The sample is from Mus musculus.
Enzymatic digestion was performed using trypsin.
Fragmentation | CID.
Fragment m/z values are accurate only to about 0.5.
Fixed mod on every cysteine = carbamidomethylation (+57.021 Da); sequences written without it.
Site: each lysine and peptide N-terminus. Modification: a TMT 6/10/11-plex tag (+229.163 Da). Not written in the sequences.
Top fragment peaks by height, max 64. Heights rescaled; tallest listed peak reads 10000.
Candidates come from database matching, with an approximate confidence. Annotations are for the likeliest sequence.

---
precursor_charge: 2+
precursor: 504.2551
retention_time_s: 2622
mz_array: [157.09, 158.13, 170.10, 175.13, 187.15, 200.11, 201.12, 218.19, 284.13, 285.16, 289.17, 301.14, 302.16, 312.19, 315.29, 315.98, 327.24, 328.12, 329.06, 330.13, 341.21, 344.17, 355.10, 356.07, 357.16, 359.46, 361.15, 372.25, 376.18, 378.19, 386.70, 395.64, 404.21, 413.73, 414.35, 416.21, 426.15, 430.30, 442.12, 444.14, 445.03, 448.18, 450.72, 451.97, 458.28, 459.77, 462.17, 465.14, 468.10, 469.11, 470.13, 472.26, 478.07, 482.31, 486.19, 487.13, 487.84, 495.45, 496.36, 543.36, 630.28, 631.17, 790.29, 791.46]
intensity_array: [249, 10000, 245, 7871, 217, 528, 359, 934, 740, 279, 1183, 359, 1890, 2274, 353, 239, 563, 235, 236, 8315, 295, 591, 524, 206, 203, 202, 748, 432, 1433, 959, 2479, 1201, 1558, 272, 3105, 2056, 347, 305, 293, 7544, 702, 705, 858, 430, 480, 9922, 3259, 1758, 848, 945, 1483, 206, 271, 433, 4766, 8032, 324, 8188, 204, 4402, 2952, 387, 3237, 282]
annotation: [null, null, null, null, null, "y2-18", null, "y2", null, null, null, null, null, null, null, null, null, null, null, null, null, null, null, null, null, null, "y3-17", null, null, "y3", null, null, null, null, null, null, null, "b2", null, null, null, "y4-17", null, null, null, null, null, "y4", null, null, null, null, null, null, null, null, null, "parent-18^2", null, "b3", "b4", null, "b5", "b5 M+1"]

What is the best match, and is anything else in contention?
EALSCQA
Match confidence: 0.95